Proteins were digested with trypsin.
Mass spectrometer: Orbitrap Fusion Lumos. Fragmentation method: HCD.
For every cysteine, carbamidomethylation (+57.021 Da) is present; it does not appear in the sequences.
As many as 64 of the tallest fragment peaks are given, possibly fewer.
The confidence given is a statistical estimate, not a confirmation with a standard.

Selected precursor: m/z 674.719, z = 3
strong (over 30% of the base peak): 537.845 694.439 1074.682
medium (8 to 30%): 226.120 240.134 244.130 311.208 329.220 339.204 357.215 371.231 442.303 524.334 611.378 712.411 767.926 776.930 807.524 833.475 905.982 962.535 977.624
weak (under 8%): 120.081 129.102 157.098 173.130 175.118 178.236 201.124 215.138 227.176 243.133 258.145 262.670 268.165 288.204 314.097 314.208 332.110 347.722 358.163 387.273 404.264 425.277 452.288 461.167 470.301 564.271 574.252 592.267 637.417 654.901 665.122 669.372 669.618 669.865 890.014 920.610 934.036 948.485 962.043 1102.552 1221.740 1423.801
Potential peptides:
1) VGSLLEDSFPGLLGLHVLR: 99%
Formula: C93H152N24O26; Calculated monoisotopic mass: 2021.1310 Da; Explained intensity: 88%; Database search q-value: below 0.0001; Order taken from the database: none
Matched peaks: y1 (175.118) | y2 (288.204) | y3 (387.273) | y4 (524.334) | y4++ (262.670) | y5 (637.417) | y6 (694.439) | y6++ (347.722) | y7 (807.524) | y7++ (404.264) | y8 (920.610) | y9 (977.624) | y10 (1074.682) | y10++ (537.845) | y11 (1221.740) | y11++ (611.378) | y12++ (654.901) | y13 (1423.801) | y13++ (712.411) | y14++ (776.930) | y15++ (833.475) | y16++ (890.014) | y18++ (962.043) | b2 (157.098) | b3 (244.130) | b4 (357.215) | b5 (470.301) | b9 (948.485) | b11 (1102.552) | y14-H2O++ (767.926) | b3-H2O (226.120) | b4-H2O (339.204) | b5-H2O (452.288) | a2 (129.102) | a4 (329.220) | a5 (442.303) | int SL-CO (173.130) | int SL (201.124) | int LE-CO (215.138) | int LL (227.176) | int GSL-H2O (240.134) | int LE (243.133) | int GSL (258.145) | int PGL (268.165) | int SLL (314.208) | int EDS (332.110) | int LED (358.163) | int GSLL (371.231) | immonium F (120.081)